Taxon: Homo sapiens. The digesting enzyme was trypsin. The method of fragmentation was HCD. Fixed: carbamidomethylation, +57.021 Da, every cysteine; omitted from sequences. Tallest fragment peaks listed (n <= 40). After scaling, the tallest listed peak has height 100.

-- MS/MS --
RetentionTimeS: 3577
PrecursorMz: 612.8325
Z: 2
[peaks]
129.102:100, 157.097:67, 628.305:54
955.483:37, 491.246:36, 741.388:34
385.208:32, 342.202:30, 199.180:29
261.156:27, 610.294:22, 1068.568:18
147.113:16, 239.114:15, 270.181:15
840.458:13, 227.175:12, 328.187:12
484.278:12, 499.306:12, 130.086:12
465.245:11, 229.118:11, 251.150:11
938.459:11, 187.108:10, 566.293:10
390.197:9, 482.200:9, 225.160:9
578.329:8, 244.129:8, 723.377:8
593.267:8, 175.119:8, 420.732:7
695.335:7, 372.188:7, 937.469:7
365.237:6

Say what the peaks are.
147.113 (y1) | 261.156 (y2) | 390.197 (y3) | 491.246 (y4) | 628.305 (y5) | 741.388 (y6) | 840.458 (y7) | 420.732 (y7^2) | 955.483 (y8) | 1068.568 (y9) | 157.097 (b1) | 270.181 (b2) | 385.208 (b3) | 484.278 (b4) | 130.086 (y1-17) | 244.129 (y2-17) | 372.188 (y3-18) | 610.294 (y5-18) | 723.377 (y6-18) | 937.469 (y8-18) | 938.459 (y8-17) | 129.102 (a1) | 229.118 (LD internal) | 239.114 (HT internal) | 251.150 (IH internal) | 328.187 (LDV internal) | 465.245 (DVIH internal) | 482.200 (HTEN internal)

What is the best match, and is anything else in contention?
(carb)-LLDVIHTENK
Confidence: 99%
Other contenders: none

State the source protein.
Cyclin-dependent kinase 2 (CDK2, P24941), residues 66 to 75.

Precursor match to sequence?
The error is -0.5 ppm relative to the theoretical m/z of 612.8328.